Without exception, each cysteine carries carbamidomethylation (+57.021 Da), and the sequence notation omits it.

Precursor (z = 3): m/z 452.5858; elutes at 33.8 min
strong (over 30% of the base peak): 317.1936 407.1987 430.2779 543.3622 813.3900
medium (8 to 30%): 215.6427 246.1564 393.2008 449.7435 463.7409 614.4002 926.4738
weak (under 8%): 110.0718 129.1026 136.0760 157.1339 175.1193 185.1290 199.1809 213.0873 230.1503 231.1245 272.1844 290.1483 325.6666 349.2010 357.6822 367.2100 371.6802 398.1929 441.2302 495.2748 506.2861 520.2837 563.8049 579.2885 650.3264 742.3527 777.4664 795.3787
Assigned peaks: Imm-H (110.07), Imm-Y (136.08), int(AI-CO) (157.13), y1 (175.12), int(AI) (185.13), int(PD) (213.09), y4²⁺ (215.64), b2 (230.15), y2 (246.16), y5²⁺ (272.18), b5²⁺ (290.15), y3 (317.19), b3-H2O (349.20), b3 (367.21), b6²⁺ (371.68), b7-H2O²⁺ (398.19), b7²⁺ (407.20), y4 (430.28), b8²⁺ (463.74), y9²⁺ (495.27), b9²⁺ (520.28), y5 (543.36), y10²⁺ (563.80), b5 (579.29), y6 (614.40), b6 (742.35), y7 (777.47), b7-H2O (795.38), b7 (813.39), b8 (926.47)
Match: TKHPDYAILAAR
Confidence: firm
Calculated mass: 1354.7357 Da; Error: -0.1 ppm; Cleavages seen: 9 of 11; Protein match: Ribonucleoside-diphosphate reductase large subunit (RRM1, P23921); Location: 69-80; Protein's organism: Homo sapiens; Precursor neutral mass: 1354.736 Da; Residues whose order the peaks leave open: T1-K2, P4-D5

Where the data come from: Biological source: Homo sapiens. The fragments were produced by HCD.